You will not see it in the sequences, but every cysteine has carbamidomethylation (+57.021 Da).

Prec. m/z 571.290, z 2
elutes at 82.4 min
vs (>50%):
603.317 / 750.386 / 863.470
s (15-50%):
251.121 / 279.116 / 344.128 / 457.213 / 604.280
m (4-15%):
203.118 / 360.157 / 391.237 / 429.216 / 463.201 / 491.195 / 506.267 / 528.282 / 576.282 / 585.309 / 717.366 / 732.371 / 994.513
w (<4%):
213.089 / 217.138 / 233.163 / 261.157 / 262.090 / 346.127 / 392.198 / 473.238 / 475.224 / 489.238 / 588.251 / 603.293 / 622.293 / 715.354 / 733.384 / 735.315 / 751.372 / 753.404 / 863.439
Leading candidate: FMIFPDMLK
Certainty: near certain
Mods: none | Formula: C55H84N10O12S2 | Monoisotopic mass: 1140.5712 Da | Cleavages seen: 6 of 8 | Precursor neutral mass: 1140.565 Da
Peak annotations:
- int(PD), 213.089
- a2, 251.121
- b2, 279.116
- int(PDM), 344.128
- int(FPD), 360.157
- y3, 391.237
- b3, 392.198
- int(PDML), 457.213
- int(IFPD), 473.238
- y4-NH3, 489.238
- int(FPDM), 491.195
- y4, 506.267
- y5-H2O, 585.309
- y5, 603.317
- y6-H2O, 732.371
- y6, 750.386
- y7, 863.470
- y8, 994.513

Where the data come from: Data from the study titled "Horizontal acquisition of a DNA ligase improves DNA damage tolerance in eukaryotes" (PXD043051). Sample source (organism): Adineta vaga. Conditions of this sample: material: whole animal soluble protein extract. Protease: trypsin. Data were collected on timsTOF Pro.